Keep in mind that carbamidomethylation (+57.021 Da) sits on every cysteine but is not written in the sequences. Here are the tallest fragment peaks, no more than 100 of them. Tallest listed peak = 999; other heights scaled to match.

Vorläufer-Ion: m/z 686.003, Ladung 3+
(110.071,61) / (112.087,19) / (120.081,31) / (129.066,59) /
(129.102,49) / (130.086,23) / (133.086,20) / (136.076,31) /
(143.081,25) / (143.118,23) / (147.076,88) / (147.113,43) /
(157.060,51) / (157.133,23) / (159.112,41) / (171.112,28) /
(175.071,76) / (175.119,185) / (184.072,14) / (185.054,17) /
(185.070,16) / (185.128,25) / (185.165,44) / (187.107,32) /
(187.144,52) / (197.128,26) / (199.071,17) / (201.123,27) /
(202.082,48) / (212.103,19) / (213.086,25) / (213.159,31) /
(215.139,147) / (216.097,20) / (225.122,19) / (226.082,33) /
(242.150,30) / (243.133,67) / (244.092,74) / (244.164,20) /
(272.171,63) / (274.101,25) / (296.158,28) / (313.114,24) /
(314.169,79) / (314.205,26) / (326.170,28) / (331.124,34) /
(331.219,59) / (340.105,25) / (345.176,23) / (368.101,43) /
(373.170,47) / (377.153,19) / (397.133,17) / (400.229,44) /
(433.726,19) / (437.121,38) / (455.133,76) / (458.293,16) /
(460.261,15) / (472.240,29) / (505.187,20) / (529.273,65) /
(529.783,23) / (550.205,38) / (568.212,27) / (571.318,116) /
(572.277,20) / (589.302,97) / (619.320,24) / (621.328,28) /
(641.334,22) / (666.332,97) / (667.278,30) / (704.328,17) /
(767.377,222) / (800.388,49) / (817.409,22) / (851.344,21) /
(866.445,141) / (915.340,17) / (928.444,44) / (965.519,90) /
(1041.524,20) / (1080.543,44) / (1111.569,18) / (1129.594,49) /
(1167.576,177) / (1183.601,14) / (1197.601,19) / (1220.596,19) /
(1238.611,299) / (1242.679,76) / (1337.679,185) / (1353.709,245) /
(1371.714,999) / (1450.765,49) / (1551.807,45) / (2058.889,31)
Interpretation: SSSNETLVASDVVTHEQPR (99%)
Monoisotopic mass: 2054.9869 Da
Matched intensity: 40%
Residues whose order the peaks leave open: S3-E5
Labelled peaks: y1 175.119, y2 272.171, y3 400.229, y4 529.273, y5 666.332, y6 767.377, y7 866.445, y7++ 433.726, y8 965.519, y9 1080.543, y10 1167.576, y11 1238.611, y12 1337.679, y13 1450.765, y14 1551.807, b2 175.071, b5 505.187, y11-H2O 1220.596, b2-H2O 157.060, b3-H2O 244.092, a2 147.076, int ASD 274.101, int SNE-H2O 313.114, int DVV 314.169, int TLV 314.205, int SNE 331.124, int VASD 373.170, immonium H 110.071, immonium R-NH3 112.087

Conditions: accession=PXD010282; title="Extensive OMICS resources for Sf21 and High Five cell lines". The study's record names Spodoptera frugiperda and Trichoplusia ni. The sample: strain: Sf21; material: cells; extract: tryptic peptides, high pH reversed-phase prefractionated; method: MaxQuant Andromeda peak list, HCD FTMS. The proteins were cleaved with trypsin. Fragments with a clear isotope pattern were recalculated as singly charged ions.